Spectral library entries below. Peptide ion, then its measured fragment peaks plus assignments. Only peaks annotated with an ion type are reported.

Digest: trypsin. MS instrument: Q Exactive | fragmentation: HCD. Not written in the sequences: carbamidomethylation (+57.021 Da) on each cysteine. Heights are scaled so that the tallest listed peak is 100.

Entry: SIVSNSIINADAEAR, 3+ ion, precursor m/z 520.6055
#1 173.13[100.0] a(2)
#2 746.34[87.3] y(7)
#3 859.43[52.6] y(8)
#4 561.26[41.6] y(5)
#5 201.12[40.7] b(2)
#6 446.24[38.9] y(4)
#7 632.30[36.9] y(6)
#8 246.16[23.2] y(2)
#9 588.30[16.9] b(6)
#10 570.29[15.4] b(6)-18
#11 842.40[14.1] y(8)-17
#12 729.32[13.2] y(7)-17
#13 271.10[10.6] internal SNS-18
#14 483.26[9.7] b(5)-18
#15 175.12[9.4] y(1)
#16 289.11[9.1] internal SNS
#17 375.20[8.3] y(3)
#18 300.19[8.1] b(3)
#19 202.08[8.1] internal SN
#20 228.13[7.6] internal IN
#21 388.18[7.1] internal VSNS
#22 158.09[6.2] y(1)-17
#23 473.27[6.1] a(5)
#24 683.37[6.0] b(7)-18
#25 972.51[5.9] y(9)
#26 186.09[5.2] internal NA
#27 1059.53[4.5] y(10)
#28 501.27[4.2] b(5)
#29 187.11[3.6] internal VS
#30 684.36[3.4] b(7)-17
#31 282.18[3.4] b(3)-18
#32 315.17[3.2] internal NSI
#33 402.20[3.1] internal SNSI
#34 369.21[3.1] b(4)-18
#35 283.14[2.9] internal VSN-18
#36 159.11[2.8] internal VS-28
#37 301.15[2.7] internal VSN
#38 297.16[2.5] internal NSI-18
#39 701.38[2.4] b(7)
#40 387.23[1.7] b(4)
#41 544.24[1.4] y(5)-17
#42 159.08[1.4] internal AD-28
#43 430.21[1.3] y(8)(2+)
#44 184.07[1.3] internal SN-18
#45 1173.58[1.2] y(11)
#46 187.07[1.2] internal AD
#47 183.11[1.1] b(2)-18
#48 797.45[1.1] b(8)-17
#49 301.11[1.1] internal NAD
#50 299.17[1.1] internal INA
#51 429.21[1.1] y(4)-17
Probability correct: 99%

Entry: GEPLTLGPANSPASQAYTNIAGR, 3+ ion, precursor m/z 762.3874
#1 794.41[100.0] y(7)
#2 865.45[65.1] y(8)
#3 631.35[62.7] y(6)
#4 1248.63[32.6] y(12)
#5 530.30[28.5] y(5)
#6 175.12[23.6] y(1)
#7 611.34[23.5] b(6)
#8 593.33[22.9] b(6)-18
#9 303.18[21.7] y(3)
#10 993.51[20.2] y(9)
#11 1080.54[20.2] y(10)
#12 232.14[18.8] y(2)
#13 837.91[17.4] y(17)(2+)
#14 498.26[17.2] b(5)
#15 668.36[16.7] b(7)
#16 809.40[16.6] y(16)(2+)
#17 294.18[16.3] internal PLT-18
#18 312.19[16.0] internal PLT
#19 284.12[15.9] b(3)
#20 624.82[14.1] y(12)(2+)
#21 829.40[9.5] y(17)-17(2+)
#22 1037.53[8.8] b(11)
#23 187.07[8.6] b(2)
#24 1151.58[7.9] y(11)
#25 397.21[7.1] b(4)
#26 1335.66[7.0] y(13)
#27 1205.61[6.7] b(13)
#28 480.24[6.7] b(5)-18
#29 369.21[6.6] a(4)
#30 256.13[6.5] a(3)
#31 976.49[6.4] y(9)-17
#32 340.16[6.2] internal GPAN
#33 1063.52[5.6] y(10)-17
#34 159.08[5.5] a(2)
#35 800.88[5.3] y(16)-17(2+)
#36 384.19[5.0] internal PASQ
Probability correct: 99%